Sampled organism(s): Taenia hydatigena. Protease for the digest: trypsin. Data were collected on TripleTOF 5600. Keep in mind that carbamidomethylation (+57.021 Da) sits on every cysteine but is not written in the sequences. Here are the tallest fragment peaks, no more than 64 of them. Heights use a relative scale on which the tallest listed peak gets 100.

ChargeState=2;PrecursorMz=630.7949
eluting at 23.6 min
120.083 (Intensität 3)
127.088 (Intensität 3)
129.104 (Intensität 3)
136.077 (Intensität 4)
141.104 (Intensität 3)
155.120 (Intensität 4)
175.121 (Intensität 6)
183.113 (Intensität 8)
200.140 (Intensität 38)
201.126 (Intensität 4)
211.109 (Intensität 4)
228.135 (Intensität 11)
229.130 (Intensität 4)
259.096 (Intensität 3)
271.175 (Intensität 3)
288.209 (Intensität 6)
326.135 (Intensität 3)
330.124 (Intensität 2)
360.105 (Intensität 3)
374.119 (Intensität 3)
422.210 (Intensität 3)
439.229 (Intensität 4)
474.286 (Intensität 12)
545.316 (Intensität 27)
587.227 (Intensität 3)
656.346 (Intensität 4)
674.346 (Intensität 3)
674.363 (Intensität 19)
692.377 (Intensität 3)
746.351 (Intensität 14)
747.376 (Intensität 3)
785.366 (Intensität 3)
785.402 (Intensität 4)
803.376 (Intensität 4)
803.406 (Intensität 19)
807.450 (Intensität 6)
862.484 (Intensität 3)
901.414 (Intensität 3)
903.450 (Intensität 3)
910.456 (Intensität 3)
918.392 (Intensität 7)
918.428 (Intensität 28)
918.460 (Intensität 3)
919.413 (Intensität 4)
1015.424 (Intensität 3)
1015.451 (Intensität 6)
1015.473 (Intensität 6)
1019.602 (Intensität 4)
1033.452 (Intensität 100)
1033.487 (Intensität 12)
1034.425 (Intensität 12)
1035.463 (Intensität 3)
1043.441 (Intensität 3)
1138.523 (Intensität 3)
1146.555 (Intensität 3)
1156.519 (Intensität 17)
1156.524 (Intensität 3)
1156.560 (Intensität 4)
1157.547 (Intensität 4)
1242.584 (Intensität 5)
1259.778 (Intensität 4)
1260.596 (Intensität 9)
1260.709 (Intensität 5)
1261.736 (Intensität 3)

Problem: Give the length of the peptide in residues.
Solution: Peptide length = 10 residues.

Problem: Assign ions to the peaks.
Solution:
mz,ion
175.121,y1+ +R
474.286,y3+ +WI
545.316,y4+ +A
674.363,y5+ +E
803.406,y6+ +E
918.428,y7+ +D
1033.452,y8+ +D
1146.555,y9+ +L
228.135,b2+ +NL
587.227,b5+ +DDE
271.175,y2-NH3+
656.346,y5-H2O+
785.402,y6-H2O+
901.414,y7-NH3+
1015.451,y8-H2O+
211.109,b2-NH3+
326.135,b3-NH3+
200.140,a2+
360.105,internal DDE
374.119,internal DEE

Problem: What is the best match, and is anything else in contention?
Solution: NLDDEEAWIR
Posterior probability: 99%

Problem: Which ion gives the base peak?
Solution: It is y8+ at m/z 1033.452: the last 8 residues (DDEEAWIR), charge 1+.

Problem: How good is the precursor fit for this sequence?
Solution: Calc. m/z 630.7964, error -2.4 ppm.